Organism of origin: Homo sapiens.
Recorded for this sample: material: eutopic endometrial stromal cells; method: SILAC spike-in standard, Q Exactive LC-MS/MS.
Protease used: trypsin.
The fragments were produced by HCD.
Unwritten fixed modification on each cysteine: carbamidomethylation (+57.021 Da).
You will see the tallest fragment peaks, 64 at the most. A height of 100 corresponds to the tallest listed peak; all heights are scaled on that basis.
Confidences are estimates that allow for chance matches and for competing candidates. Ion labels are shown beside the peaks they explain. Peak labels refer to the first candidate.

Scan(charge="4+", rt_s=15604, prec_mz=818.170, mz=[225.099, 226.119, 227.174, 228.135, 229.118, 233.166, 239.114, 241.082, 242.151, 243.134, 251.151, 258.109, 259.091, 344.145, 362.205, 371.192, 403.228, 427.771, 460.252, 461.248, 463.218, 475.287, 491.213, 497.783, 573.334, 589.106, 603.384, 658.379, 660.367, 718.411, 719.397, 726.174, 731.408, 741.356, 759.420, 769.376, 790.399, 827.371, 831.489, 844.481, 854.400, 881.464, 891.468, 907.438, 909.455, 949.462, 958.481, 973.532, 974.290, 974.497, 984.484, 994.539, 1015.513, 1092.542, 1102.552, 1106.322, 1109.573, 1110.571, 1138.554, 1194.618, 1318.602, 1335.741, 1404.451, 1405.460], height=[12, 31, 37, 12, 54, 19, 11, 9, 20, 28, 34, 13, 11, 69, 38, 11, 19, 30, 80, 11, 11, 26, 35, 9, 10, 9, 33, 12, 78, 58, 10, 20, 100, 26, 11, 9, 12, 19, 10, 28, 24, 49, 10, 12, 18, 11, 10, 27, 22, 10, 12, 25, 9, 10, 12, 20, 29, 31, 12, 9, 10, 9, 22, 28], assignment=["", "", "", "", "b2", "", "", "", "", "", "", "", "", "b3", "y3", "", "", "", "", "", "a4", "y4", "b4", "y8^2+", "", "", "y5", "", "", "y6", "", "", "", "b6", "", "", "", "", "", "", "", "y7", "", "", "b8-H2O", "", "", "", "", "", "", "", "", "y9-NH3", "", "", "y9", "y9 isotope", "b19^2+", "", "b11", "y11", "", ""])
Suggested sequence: DLDFLHSVFQ[Deamidated]DQHLHTLLDLYDKINTK - about even; else DLDFLHSVFQDQHLHTLLDLYDKINTK via the M+1 peak - less likely; else DLDFLHSVFQDQ[Deamidated]HLHTLLDLYDKINTK - less likely
From protein: Peripheral plasma membrane protein CASK (CASK, O14936); Protein positions: 367-393; Species: Homo sapiens